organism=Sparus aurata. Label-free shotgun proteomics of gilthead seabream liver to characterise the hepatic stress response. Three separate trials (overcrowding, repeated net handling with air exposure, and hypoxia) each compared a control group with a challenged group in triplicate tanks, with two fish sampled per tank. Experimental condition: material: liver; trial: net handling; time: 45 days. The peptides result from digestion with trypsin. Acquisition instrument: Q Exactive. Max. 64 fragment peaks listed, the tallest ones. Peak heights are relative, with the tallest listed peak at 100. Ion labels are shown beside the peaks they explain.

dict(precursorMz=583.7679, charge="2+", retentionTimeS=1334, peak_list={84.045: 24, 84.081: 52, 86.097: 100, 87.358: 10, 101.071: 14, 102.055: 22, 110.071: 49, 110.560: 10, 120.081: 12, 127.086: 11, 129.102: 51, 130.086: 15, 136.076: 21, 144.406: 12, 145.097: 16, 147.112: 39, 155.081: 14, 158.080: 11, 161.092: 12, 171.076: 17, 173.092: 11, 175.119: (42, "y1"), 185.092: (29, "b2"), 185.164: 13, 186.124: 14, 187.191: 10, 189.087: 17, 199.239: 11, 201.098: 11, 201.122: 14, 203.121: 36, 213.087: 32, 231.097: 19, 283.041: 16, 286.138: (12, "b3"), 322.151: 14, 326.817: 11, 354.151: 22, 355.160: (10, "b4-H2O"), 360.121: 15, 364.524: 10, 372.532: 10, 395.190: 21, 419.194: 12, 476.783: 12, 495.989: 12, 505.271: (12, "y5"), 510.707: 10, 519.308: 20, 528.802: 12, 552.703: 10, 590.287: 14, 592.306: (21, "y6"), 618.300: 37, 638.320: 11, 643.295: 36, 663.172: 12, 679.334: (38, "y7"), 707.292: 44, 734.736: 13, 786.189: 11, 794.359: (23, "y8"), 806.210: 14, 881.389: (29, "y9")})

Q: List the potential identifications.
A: [Acetyl]-AATSDSSGSSVR, probability 99%

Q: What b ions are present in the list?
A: b2 and b3.